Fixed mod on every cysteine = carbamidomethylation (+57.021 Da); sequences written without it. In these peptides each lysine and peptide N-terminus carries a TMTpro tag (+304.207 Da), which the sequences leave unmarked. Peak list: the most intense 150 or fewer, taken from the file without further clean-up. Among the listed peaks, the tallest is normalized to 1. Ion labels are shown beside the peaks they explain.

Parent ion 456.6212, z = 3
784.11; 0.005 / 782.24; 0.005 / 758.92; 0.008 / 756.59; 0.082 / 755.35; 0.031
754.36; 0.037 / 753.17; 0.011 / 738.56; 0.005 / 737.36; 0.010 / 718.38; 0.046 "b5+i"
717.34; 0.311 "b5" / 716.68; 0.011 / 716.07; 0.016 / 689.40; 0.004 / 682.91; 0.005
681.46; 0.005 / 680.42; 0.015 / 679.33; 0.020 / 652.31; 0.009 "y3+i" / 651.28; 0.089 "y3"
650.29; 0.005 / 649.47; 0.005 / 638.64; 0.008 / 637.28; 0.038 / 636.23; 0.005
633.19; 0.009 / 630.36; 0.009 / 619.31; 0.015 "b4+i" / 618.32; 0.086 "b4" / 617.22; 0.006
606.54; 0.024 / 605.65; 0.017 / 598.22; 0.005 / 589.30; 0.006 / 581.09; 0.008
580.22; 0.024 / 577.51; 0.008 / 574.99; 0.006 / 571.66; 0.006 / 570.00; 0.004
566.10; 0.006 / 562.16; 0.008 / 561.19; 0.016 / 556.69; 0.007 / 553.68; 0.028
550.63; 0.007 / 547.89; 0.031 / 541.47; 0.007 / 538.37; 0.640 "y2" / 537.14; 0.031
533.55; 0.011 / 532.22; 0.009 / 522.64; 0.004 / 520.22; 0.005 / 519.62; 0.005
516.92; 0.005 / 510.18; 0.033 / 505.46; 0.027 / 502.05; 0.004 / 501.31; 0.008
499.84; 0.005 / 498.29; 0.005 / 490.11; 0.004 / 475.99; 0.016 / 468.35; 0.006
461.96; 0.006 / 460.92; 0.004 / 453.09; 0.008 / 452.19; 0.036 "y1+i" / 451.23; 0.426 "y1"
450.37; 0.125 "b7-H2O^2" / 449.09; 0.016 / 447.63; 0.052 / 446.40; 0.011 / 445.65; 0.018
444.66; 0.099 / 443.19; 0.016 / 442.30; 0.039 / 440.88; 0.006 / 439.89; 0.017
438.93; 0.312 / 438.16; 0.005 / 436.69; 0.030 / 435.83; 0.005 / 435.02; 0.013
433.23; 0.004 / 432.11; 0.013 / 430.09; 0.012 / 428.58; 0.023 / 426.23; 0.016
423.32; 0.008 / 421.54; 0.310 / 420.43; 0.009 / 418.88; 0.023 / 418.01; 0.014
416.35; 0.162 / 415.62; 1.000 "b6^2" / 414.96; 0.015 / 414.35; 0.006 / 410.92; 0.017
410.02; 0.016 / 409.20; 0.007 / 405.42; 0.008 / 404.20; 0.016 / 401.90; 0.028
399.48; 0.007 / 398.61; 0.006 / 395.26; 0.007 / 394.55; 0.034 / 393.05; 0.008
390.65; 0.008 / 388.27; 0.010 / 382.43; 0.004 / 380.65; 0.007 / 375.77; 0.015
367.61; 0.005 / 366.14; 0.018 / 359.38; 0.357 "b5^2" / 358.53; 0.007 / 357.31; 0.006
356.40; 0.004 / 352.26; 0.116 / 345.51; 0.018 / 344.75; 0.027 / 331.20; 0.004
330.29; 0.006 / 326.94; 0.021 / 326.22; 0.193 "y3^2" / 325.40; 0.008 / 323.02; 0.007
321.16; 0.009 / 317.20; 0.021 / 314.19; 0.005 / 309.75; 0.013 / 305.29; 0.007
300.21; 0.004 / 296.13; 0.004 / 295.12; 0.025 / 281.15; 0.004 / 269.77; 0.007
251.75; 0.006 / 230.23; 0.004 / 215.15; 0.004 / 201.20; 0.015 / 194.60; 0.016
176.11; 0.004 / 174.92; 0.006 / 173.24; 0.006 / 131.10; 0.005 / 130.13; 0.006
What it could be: {"NAAGVISK": "confident, 99%"}
Chemical formula: C48[13C]14H108N12[15N]4O17; Monoisotopic mass: 1366.8429 Da; Precursor mass error: -0.9 ppm; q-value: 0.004; Species: Homo sapiens; Precursor neutral mass: 1366.842 Da; Stretches of unproven order: N1-G4

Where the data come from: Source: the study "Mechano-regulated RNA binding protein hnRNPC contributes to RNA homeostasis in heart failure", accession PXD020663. Taxon: Homo sapiens. The study asks how extracellular matrix remodelling in heart failure changes the RNA-binding protein hnRNPC, its localisation to the sarcomeric Z-disk, and alternative splicing. The proteomics part uses hnRNPC immunoprecipitation and TMT-labelled quantitative proteomics. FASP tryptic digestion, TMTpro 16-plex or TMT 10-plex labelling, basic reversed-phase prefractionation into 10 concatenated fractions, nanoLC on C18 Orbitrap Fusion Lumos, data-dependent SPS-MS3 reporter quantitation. The peptides come from proteins digested with trypsin. Fragmentation was carried out by CID, with Orbitrap Fusion Lumos as the instrument. The fragment scans are low resolution (about ±0.5 m/z).